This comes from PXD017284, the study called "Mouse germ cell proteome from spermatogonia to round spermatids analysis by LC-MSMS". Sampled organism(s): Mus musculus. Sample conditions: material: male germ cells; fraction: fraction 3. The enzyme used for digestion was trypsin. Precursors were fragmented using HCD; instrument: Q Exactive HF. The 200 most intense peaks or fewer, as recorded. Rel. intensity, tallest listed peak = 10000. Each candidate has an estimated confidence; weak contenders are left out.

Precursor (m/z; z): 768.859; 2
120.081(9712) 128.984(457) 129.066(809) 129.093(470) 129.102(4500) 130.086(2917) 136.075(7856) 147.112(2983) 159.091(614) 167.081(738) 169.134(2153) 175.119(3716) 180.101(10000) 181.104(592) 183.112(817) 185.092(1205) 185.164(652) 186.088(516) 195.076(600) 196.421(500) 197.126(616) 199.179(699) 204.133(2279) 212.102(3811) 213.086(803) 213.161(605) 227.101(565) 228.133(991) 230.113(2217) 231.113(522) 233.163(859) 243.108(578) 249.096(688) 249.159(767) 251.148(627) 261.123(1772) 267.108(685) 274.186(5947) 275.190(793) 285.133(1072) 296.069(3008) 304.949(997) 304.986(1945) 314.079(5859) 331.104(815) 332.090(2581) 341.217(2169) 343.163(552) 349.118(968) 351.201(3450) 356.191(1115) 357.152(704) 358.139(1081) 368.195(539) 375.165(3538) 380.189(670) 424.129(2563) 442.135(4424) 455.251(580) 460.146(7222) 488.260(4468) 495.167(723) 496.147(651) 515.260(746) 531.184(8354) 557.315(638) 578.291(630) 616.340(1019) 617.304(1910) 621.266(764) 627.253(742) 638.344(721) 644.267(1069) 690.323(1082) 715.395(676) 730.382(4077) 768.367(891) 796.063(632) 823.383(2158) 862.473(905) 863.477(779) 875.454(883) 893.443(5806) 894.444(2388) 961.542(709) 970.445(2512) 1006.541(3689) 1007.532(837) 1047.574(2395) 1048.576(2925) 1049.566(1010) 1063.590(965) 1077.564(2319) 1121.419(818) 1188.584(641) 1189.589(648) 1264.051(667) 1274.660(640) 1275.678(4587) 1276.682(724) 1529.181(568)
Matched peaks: {"147.11": "y_1", "204.13": "y_2", "351.20": "y_3", "488.26": "y_4", "617.30": "y_5", "730.38": "y_6", "893.44": "y_7", "1006.54": "y_8", "1077.56": "y_9", "1188.58": "y_10", "349.12": "b_3", "460.15": "b_4", "531.18": "b_5", "644.27": "b_6", "129.10": "y_1-H2O", "130.09": "y_1-NH3", "331.10": "b_3-H2O", "442.14": "b_4-H2O", "185.09": "internal-TQ(-17.03)-CO", "195.08": "internal-TQ(-17.03)-H2O", "213.09": "internal-TQ(-17.03)", "249.10": "internal-EH-H2O", "267.11": "internal-EH", "285.13": "internal-HF", "380.19": "internal-IEH", "120.08": "imm(F)", "136.08": "imm(Y)", "894.44": "y_7+i", "1189.59": "y_10+i"}
Likeliest peptide: C(+57.02)STQ(-17.03)ALYIEHFGK
Conf.: more likely than not, 65%
Alternative assignments: none
Measured neutral mass: 1535.703 Da